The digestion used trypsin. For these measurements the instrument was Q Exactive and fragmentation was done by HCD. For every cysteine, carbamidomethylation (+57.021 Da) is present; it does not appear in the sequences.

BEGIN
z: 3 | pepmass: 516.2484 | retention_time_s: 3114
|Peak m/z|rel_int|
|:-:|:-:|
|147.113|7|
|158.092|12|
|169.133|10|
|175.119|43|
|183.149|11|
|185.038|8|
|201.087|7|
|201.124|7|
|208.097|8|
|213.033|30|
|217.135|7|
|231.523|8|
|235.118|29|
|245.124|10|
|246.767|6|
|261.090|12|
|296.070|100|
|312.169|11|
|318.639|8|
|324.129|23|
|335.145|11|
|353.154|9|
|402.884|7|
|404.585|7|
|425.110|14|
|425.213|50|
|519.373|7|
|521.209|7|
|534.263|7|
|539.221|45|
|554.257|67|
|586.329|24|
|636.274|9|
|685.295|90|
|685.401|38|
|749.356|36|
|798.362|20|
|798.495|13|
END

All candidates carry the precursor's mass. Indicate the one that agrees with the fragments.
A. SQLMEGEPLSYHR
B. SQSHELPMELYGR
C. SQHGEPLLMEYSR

Option C.

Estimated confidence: very strong
Annotation: 175.119 (y1 +R), 425.213 (y3 +YS), 554.257 (y4 +E), 685.295 (y5 +M), 353.154 (b3 +SQH), 539.221 (b5 +GE), 636.274 (b6 +P), 318.639 (b6++), 749.356 (b7 +L), 158.092 (y1-NH3), 245.124 (y2-NH3), 335.145 (b3-H2O), 521.209 (b5-H2O), 261.090 (ME internal), 324.129 (HGE internal)